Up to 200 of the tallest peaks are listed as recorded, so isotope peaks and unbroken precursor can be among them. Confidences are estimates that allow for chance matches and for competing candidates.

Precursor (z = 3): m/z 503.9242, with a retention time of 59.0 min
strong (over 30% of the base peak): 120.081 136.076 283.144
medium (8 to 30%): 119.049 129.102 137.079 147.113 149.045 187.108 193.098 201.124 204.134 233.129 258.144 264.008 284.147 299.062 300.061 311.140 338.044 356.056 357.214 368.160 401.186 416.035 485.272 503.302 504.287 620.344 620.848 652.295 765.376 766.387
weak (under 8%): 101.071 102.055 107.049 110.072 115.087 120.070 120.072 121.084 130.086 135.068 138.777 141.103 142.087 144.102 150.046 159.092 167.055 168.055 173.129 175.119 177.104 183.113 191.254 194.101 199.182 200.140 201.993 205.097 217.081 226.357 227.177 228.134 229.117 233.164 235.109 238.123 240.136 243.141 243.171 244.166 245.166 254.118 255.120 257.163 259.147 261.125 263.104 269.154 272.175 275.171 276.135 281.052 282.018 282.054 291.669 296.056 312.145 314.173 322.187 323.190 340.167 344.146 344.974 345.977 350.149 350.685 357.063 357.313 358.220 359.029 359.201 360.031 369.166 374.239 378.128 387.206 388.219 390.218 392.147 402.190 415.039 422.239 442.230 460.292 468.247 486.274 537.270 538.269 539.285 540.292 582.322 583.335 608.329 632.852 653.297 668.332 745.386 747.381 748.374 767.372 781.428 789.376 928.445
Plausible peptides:
1. AK[+58.0055]VQPYLDDFQK (60%)
Neutral mass: 1508.751 Da
Peak labels:
mz,ion
136.076,immonium Y
120.081,immonium F
765.376,y6
485.272,b4
652.295,y5
147.113,y1
258.144,b2
129.102,y1-H2O
137.079,immonium Y isotope
357.214,b3
130.086,y1-NH3
653.297,y5 isotope
582.322,b5
745.386,b6
422.239,y3
747.381,y6-H2O
537.270,y4
486.274,b4 isotope
101.071,immonium Q
275.171,y2
243.141,b4++
928.445,y7
121.084,immonium F isotope
468.247,b4-NH3
291.669,b5++
344.146,int(LDD)
538.269,y4 isotope
378.128,int(DDF)
240.136,b2-H2O
257.163,y2-H2O
259.147,b2 isotope
358.220,b3 isotope

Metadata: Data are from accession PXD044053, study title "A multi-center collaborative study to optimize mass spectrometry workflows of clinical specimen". This sample is of Homo sapiens origin. Cleaved with trypsin. How were the ions fragmented? By HCD.